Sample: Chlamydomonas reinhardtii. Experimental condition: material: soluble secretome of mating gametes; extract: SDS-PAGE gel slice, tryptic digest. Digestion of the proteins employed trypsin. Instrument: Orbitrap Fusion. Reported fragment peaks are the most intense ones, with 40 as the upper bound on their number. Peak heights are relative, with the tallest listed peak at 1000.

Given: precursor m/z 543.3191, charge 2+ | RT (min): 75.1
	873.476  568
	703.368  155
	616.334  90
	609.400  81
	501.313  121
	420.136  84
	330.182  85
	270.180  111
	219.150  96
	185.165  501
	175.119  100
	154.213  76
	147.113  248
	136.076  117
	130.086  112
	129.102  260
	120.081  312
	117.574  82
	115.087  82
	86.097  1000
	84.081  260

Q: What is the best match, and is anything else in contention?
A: LVGLSDGVAVR - 0.99

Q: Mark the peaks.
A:
86.097	Imm-L/I
873.476	y9+
185.165	a2+
703.368	y7+
501.313	y5+
270.180	b3+
175.119	y1+
616.334	y6+

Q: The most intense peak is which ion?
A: Ion: Imm-L/I. m/z: 86.097. Corresponds to the immonium ion of leucine or isoleucine.

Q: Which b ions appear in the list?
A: b3.

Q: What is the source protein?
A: VASt domain-containing protein (CHLRE_04g217907v5, A0A2K3DTE1), residues 70 to 80.

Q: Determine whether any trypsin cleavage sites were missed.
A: No site was missed.